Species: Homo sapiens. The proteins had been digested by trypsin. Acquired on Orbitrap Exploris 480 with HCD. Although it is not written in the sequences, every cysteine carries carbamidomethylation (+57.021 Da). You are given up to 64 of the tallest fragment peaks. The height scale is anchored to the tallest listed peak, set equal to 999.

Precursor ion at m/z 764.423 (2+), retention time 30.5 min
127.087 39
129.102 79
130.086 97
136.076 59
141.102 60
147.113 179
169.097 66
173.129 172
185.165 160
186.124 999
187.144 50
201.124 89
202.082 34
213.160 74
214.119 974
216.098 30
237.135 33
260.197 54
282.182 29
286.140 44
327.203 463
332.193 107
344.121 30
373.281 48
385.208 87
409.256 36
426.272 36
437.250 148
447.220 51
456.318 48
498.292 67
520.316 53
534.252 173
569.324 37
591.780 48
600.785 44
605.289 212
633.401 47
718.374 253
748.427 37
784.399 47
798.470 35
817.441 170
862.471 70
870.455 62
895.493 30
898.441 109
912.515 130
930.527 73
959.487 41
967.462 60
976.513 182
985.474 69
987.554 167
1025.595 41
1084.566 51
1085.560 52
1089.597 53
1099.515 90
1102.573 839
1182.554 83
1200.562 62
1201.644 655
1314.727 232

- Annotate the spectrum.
  129.10: y1-18
130.09: y1-17
147.11: y1
185.17: internal VI-28
186.12: a2
213.16: internal VI
214.12: b2
286.14: internal N[Deamidated]GL
327.20: b3
332.19: y3
385.21: internal IVN[Deamidated]G
426.27: b4
447.22: y4
534.25: y5
605.29: y6
718.37: y7
817.44: y8
912.52: y9-18
930.53: y9
987.55: y10
1084.57: y11-18
1085.56: y11-18 isotope
1102.57: y11
1201.64: y12
1314.73: y13

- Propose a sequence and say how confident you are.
  NVIVN[Deamidated]GLVLASDGQK, probability 99%

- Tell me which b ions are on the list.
  b2, b3 and b4.